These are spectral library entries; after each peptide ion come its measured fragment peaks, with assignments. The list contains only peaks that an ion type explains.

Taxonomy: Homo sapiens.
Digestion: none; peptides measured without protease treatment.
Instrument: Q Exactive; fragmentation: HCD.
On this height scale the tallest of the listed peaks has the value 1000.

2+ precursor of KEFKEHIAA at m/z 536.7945
84.0814 1000 immonium K-NH3
86.0970 678 immonium L/I
101.1076 85 a1
102.0553 82 immonium E
110.0716 255 immonium H
161.0920 234 y2
240.1344 402 b2-H2O
241.1172 93 b2-NH3
258.1449 110 b2
380.1917 75 internal EHI
391.6932 76 b6-NH3²⁺
400.2067 213 b6²⁺
405.2127 93 b3
411.2363 97 y4
448.2402 215 b7-NH3²⁺
456.7503 919 b7²⁺
483.7565 164 b8-NH3²⁺
492.2697 597 b8²⁺
527.7801 431 p-H2O²⁺
528.2761 454 p-NH3²⁺
668.3646 83 y6
799.4052 236 b6
815.4395 355 y7
912.4892 103 b7
944.4861 241 y8
Confidence in the match: 99%

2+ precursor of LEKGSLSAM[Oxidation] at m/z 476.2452
84.0450 88 immonium E-H2O
84.0814 266 immonium K-NH3
86.0970 771 immonium L/I
102.0554 163 immonium E
166.0533 1000 y1
173.0922 273 y2-CH4SO
215.1391 258 a2
237.0904 300 y2
243.1338 194 b2
324.1224 75 y3
444.2465 108 p-CH4SO²⁺
467.2341 53 p-H2O²⁺
628.3687 64 b6
645.3587 66 y7-CH4SO
709.3530 140 y7
715.3989 61 b7
768.4218 50 b8-H2O
786.4359 102 b8
838.3967 70 y8
Confidence in the match: 98%

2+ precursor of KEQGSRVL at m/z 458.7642
72.0815 249 immonium V
84.0448 98 immonium E-H2O
84.0814 1000 immonium K-NH3
86.0970 675 immonium L/I
101.0713 64 immonium Q
101.1077 91 a1
102.0553 128 immonium E
132.1020 352 y1
231.1703 38 y2
240.1341 243 b2-H2O
241.1172 63 b2-NH3
258.1451 77 b2
343.6824 41 b6²⁺
385.7154 51 y7-H2O²⁺
393.2173 37 b7²⁺
449.7564 56 p-H2O²⁺
450.2509 352 p-NH3²⁺
531.3263 157 y5
642.3573 56 y6-NH3
659.3845 414 y6
770.4167 57 y7-H2O
788.4276 404 y7
Confidence in the match: 98%

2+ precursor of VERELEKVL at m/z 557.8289
84.0443 72 immonium E-H2O
84.0814 196 immonium K-NH3
86.0970 426 immonium L/I
102.0554 70 immonium E
132.1019 181 y1
201.1234 59 a2
215.1390 78 internal EL-CO
229.1181 59 b2
231.1703 305 y2
243.1333 97 internal EL
359.2650 51 y3
433.7379 49 b7-H2O²⁺
442.7459 208 b7²⁺
483.2745 460 b8-H2O²⁺
492.2801 1000 b8²⁺
514.2615 42 b4
528.2745 42 internal EREL
548.8157 112 p-H2O²⁺
549.3195 143 p-H2O²⁺ iso1
627.3464 112 b5
728.3905 40 a6
756.3879 576 b6
884.4830 586 b7
Confidence in the match: 99%

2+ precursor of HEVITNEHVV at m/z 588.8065
84.0450 213 immonium E-H2O
86.0971 744 immonium L/I
102.0555 223 immonium E
110.0716 1000 immonium H
239.1141 113 a2
249.0981 95 b2-H2O
267.1089 337 b2
348.1668 83 b3-H2O
480.7310 716 b8²⁺
530.2650 148 b9²⁺
694.3509 114 b6
823.3915 394 b7
910.4998 141 y8
Confidence in the match: 99%

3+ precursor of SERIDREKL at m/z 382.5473
84.0448 42 immonium E-H2O
84.0814 388 immonium K-NH3
86.0970 1000 immonium L/I
102.0552 41 immonium E
132.1021 265 y1
189.0865 40 a2
217.0811 29 b2
273.1734 29 y4²⁺
310.5215 27 y7³⁺
376.8724 167 p-NH3³⁺
443.7179 55 b7²⁺
456.7661 41 y7-NH3²⁺
465.2746 36 y7²⁺
498.7740 31 b8-H2O²⁺
499.2578 72 b8-NH3²⁺
507.7685 232 b8²⁺
521.2879 40 y8-NH3²⁺
529.8060 45 y8²⁺
601.2958 48 b5
Confidence in the match: 99%